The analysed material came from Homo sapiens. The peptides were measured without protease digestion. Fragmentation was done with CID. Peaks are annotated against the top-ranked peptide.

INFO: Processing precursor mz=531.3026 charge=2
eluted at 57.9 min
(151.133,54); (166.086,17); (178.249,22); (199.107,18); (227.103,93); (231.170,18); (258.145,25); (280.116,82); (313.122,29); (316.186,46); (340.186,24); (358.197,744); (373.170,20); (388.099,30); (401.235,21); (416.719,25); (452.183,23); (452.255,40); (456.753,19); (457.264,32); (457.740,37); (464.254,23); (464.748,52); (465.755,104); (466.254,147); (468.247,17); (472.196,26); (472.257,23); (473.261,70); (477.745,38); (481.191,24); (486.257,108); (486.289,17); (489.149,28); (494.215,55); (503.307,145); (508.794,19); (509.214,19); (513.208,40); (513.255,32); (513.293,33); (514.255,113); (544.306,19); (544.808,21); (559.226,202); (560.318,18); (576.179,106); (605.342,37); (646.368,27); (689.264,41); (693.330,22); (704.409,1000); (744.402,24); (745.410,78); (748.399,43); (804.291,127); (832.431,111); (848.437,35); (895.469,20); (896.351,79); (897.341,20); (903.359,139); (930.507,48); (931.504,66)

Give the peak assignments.
358.20 → y3
457.26 → y4
605.34 → b5
704.41 → b6
401.24 → b7^2
930.51 → b8
465.76 → b8^2
340.19 → y3-18
456.75 → b8-18^2
199.11 → internal PE-28
227.10 → internal PE

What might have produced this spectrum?
YRALTVPEL
Confidence in the match: 99%
Not ruled out: n/a

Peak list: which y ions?
y3 and y4.